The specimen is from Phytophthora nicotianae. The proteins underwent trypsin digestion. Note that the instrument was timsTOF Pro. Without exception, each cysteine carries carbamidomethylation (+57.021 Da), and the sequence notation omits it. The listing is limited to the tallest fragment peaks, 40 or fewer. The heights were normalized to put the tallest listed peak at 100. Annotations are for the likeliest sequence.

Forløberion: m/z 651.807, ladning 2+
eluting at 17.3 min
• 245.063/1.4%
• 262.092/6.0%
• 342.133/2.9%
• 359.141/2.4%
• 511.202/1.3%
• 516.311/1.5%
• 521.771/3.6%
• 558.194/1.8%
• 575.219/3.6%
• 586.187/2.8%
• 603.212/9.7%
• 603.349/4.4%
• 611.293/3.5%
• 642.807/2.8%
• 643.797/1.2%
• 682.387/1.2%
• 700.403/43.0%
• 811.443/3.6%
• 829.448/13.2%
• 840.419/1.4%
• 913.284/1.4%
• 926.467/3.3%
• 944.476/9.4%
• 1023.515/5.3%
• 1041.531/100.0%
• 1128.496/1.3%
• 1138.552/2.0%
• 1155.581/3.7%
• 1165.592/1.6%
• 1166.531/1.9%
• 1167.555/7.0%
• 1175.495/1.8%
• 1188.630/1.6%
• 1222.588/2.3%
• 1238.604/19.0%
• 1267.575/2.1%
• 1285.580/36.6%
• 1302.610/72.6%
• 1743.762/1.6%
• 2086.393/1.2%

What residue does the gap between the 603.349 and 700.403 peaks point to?
A residue mass of 97.053, that of proline (P), matches the observed gap of 97.054.

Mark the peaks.
603.349 (y5); 700.403 (y6 +P); 829.448 (y7 +E); 944.476 (y8 +D); 1041.531 (y9 +P); 1155.581 (y10 +N); 359.141 (b3 +M[Oxidation]NP); 603.212 (b5 +DE); 1128.496 (b10); 682.387 (y6-H2O); 811.443 (y7-H2O); 926.467 (y8-H2O); 1023.515 (y9-H2O); 1138.552 (y10-NH3); 245.063 (b2-NH3); 586.187 (b5-NH3); 575.219 (a5); 642.807 (prec-H2O^2+); 1302.610 (prec); 342.133 (internal PDE)

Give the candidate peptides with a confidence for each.
* M[Oxidation]NPDEPSLIDR | secure

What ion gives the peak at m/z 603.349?
The ion at m/z 603.349 is y5, corresponding to the last 5 residues (SLIDR), charge 1+.

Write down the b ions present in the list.
b3, b5 and b10.

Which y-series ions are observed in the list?
y5, y6, y7, y8, y9 and y10.